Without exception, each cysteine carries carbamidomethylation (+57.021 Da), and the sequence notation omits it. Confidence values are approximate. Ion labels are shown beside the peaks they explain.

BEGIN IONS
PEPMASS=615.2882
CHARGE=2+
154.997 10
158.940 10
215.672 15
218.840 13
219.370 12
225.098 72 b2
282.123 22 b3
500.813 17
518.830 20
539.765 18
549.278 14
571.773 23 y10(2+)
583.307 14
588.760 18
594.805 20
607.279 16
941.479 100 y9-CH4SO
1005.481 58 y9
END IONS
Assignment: SHGVNNADM(+15.99)IR (90%)
Modified residues: oxidation on M9; Elemental formula: C48H80N18O18S; Calculated monoisotopic mass: 1228.5619 Da; Precursor error: -0.0 ppm; Intensity explained: 58%; Bonds covered: 3 of 10

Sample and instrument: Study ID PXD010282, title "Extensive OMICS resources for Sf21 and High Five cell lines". The study's record names Spodoptera frugiperda and Trichoplusia ni. Sample conditions: strain: High Five; material: cells; extract: tryptic peptides, high pH reversed-phase prefractionated; method: MaxQuant Andromeda peak list, HCD FTMS. Enzyme: trypsin. Charge deconvolution was applied to those fragments whose charge was readable.